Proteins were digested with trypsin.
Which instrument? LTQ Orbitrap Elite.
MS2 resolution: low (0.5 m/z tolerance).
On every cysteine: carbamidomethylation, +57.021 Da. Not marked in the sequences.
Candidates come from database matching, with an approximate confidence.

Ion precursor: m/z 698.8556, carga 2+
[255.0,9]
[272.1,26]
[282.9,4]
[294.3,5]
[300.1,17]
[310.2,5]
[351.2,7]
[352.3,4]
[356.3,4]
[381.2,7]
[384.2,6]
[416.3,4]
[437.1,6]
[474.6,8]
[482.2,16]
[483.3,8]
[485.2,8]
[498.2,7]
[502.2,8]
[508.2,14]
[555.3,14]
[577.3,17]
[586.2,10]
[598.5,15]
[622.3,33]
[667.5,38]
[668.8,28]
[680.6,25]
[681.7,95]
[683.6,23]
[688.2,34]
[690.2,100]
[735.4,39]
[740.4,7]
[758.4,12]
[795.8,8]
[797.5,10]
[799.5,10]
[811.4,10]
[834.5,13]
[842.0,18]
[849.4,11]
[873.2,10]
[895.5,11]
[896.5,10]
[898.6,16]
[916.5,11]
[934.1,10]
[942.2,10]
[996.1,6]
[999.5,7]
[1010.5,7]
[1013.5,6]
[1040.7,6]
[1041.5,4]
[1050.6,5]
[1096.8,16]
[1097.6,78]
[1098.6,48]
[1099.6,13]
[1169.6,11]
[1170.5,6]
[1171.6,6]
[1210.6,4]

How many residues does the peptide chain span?
Residues: 11.

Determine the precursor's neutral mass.
In daltons, 1395.697, from (m/z − 1.00728) × 2.

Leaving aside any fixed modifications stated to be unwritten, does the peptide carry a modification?
Yes, the peptide bears a SILAC label on K11.

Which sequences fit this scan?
{"WISDWNLTTEK(+4)": 0.99}

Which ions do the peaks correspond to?
272.1	a2
300.1	b2
381.2	y3
482.2	y4
502.2	b4
577.3	y5-H2O
688.2	b5
690.2	p-H2O^2
895.5	y7
999.5	b8-NH3
1010.5	y8
1097.6	y9
1098.6	y9 isotope
1210.6	y10